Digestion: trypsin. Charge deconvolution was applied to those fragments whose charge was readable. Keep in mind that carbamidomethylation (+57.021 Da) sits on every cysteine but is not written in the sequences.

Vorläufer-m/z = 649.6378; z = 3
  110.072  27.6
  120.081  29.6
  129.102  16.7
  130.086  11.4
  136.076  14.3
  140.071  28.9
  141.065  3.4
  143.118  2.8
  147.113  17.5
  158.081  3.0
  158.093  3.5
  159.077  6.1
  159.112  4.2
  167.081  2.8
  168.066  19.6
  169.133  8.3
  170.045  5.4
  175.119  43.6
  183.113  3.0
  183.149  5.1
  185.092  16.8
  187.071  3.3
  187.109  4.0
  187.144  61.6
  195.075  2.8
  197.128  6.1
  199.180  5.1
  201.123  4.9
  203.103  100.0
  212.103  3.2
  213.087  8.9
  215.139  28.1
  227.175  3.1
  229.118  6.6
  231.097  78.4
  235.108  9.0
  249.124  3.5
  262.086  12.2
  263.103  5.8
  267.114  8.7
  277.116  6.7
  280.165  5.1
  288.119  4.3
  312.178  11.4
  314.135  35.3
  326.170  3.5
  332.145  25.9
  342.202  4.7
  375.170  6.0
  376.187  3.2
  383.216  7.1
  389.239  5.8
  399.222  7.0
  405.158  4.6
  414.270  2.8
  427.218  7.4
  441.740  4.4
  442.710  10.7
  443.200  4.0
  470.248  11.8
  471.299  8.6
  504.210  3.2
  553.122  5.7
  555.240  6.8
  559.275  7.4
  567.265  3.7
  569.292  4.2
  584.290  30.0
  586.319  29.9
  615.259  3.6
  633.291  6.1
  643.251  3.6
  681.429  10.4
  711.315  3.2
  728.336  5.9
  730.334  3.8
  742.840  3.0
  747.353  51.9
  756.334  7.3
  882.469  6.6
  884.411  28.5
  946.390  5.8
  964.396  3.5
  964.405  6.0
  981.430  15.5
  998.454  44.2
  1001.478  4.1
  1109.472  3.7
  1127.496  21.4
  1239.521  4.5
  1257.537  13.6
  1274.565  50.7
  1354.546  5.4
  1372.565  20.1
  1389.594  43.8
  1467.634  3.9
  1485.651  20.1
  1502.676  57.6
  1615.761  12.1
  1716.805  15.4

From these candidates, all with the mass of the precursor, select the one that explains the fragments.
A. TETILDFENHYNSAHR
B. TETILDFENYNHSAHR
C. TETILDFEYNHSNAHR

Answer: A
Count of matched b and y ions: 17 for A, 15 for B and 13 for C.

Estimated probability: 99%
Ions assigned:
| m/z | ion |
|---|---|
| 110.072 | imm H |
| 120.081 | imm F |
| 136.076 | imm Y |
| 141.065 | internal SA-H2O |
| 158.093 | y1-NH3 |
| 159.077 | internal SA |
| 175.119 | y1 |
| 187.144 | internal TI-CO |
| 197.128 | internal TI-H2O |
| 199.180 | internal IL-CO |
| 201.123 | internal LD-CO |
| 203.103 | a2 |
| 213.087 | b2-H2O |
| 215.139 | internal TI |
| 227.175 | internal IL |
| 229.118 | internal LD |
| 231.097 | b2 |
| 235.108 | internal DF-CO |
| 249.124 | internal FE-CO |
| 263.103 | internal DF |
| 277.116 | internal FE |
| 312.178 | y2 |
| 314.135 | b3-H2O |
| 332.145 | b3 |
| 342.202 | internal ILD |
| 376.187 | internal LDF |
| 383.216 | y3 |
| 427.218 | b4-H2O |
| 442.710 | y7 2+ |
| 470.248 | y4 |
| 567.265 | y5-NH3 |
| 584.290 | y5 |
| 730.334 | y6-NH3 |
| 742.840 | y12-H2O 2+ |
| 747.353 | y6 |
| 884.411 | y7 |
| 981.430 | y8-NH3 |
| 998.454 | y8 |
| 1127.496 | y9 |
| 1257.537 | y10-NH3 |
| 1274.565 | y10 |
| 1372.565 | y11-NH3 |
| 1389.594 | y11 |
| 1485.651 | y12-NH3 |
| 1502.676 | y12 |
| 1615.761 | y13 |
| 1716.805 | y14 |